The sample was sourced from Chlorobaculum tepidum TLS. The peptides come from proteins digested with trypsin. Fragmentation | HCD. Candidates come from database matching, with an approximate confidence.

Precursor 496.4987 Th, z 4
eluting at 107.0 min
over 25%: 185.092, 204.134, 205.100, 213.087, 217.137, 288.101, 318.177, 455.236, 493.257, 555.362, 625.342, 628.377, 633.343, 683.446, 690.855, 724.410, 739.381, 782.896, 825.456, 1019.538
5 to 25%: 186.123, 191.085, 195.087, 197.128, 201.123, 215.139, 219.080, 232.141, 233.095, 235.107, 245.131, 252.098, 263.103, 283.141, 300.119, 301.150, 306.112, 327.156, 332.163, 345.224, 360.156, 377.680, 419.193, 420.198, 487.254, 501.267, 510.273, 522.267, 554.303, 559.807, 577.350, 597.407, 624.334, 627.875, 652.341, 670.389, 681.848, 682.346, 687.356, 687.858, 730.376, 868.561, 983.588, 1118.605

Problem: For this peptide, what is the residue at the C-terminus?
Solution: It is lysine (K).

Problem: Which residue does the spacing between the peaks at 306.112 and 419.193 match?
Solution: The difference is 113.081, which corresponds to leucine or isoleucine (L/I), residue mass 113.084.

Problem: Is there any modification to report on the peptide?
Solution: None to report.

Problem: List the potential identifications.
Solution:
1. SSMISPDFVGHTVAVHNGK, 99%

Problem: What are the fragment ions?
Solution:
217.137 → int MI-CO
625.342 → y6
213.087 → int PD
455.236 → y4
825.456 → y8
288.101 → b3-H2O
739.381 → y14++
724.410 → y7
690.855 → y13++
493.257 → y14+++
185.092 → int SP
1019.538 → y10
782.896 → y15++
318.177 → y3
204.134 → y2
633.343 → y12++
559.807 → y11++
300.119 → int SPD
201.123 → int IS
682.346 → y13-NH3++
510.273 → y10++
681.848 → y13-H2O++
360.156 → int PDF
306.112 → b3
235.107 → int DF-CO
624.334 → y12-H2O++
332.163 → int SMI
501.267 → y10-H2O++
554.303 → y5
301.150 → y3-NH3
522.267 → y15+++
263.103 → int DF
186.123 → y2-H2O
1118.605 → y11
195.087 → int GH
730.376 → y14-H2O++
219.080 → int SM
419.193 → b4
191.085 → int SM-CO
245.131 → int MI